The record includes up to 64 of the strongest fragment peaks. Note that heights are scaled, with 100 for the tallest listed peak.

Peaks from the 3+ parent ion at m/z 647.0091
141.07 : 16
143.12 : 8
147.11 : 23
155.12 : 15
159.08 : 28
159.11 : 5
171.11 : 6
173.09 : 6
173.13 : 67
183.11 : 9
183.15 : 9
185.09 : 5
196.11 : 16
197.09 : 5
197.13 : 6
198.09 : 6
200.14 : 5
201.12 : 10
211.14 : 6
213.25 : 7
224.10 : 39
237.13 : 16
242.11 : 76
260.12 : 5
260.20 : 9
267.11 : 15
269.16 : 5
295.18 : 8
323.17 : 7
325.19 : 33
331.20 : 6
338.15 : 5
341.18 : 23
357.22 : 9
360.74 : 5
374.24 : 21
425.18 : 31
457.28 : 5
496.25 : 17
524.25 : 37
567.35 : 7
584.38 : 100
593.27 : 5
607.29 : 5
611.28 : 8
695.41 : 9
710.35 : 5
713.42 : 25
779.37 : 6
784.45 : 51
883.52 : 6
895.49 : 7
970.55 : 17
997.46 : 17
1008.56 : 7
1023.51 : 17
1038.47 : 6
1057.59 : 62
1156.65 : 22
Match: GTTVSAEHVSSVAEPLNLK (confidence 99%)
PTMs: none | Elemental formula: C83H139N23O30 | Explained intensity: 72% | Order not shown by the fragments: G1-T2, V4-H8, P15-L16
Peak annotations: 141.07 = b2-H2O; 143.12 = int VA-CO; 147.11 = y1; 159.08 = b2; 171.11 = int VA; 173.13 = int TV-CO; 183.11 = int TV-H2O; 183.15 = int PL-CO; 201.12 = int TV; 211.14 = int PL; 237.13 = int HV; 242.11 = b3-H2O; 260.12 = b3; 260.20 = y2; 267.11 = int EH; 325.19 = int PLN; 338.15 = int AEH; 341.18 = b4-H2O; 357.22 = y6^2; 374.24 = y3; 425.18 = int SAEH; 567.35 = y5-NH3; 584.38 = y5; 695.41 = y6-H2O; 713.42 = y6; 784.45 = y7; 883.52 = y8; 970.55 = y9; 1057.59 = y10; 1156.65 = y11

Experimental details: Biological source: Microbacterium sp. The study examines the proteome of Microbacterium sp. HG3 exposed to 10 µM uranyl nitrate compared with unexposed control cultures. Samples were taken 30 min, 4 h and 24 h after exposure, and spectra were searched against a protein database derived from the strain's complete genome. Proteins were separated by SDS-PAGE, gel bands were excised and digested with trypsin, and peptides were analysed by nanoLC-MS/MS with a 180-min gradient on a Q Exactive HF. Experimental condition: strain: HG3. The digestion used trypsin. What were the spectra measured on? Q Exactive HF.